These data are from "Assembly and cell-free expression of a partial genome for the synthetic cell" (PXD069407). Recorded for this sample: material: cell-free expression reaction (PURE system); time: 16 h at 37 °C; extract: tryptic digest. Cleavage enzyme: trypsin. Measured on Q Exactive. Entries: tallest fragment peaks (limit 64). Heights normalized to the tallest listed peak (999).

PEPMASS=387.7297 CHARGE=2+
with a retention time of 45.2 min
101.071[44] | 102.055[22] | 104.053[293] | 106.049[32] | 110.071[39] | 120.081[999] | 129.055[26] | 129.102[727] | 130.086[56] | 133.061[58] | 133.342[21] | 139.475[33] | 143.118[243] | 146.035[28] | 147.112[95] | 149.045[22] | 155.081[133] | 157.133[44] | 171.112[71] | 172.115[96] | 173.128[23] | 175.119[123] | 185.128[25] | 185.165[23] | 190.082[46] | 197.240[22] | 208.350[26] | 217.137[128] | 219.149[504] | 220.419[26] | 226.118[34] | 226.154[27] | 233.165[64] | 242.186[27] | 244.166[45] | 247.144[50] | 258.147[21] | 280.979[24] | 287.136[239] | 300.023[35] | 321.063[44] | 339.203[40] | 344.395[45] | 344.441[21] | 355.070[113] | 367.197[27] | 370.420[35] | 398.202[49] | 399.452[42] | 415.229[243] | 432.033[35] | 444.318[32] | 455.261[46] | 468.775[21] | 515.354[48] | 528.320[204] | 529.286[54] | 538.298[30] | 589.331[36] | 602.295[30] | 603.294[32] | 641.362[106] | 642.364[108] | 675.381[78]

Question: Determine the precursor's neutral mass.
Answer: The calculation (m/z − 1.00728) × 2 returns 773.445 Da.

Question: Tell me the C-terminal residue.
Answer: N (asparagine).

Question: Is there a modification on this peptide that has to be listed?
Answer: None to report.

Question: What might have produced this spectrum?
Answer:
- VFIKPGN	very strong, 99%

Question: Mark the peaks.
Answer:
mz,ion
133.061,y1
190.082,y2
287.136,y3
415.229,y4
528.320,y5
675.381,y6
247.144,b2
398.202,y4-NH3
219.149,a2
155.081,internal PG
226.154,internal KP
242.186,internal IK
120.081,immonium F

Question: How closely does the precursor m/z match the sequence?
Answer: The m/z should be 387.7291 in theory, so the error is +1.6 ppm.

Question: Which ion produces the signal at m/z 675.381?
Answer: The ion observed at m/z 675.381 is y6. It represents the last 6 residues (FIKPGN), charge 1+.

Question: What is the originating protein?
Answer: Small ribosomal subunit protein uS9 (rpsI, P0A7X5, Escherichia coli), residues 19 to 25.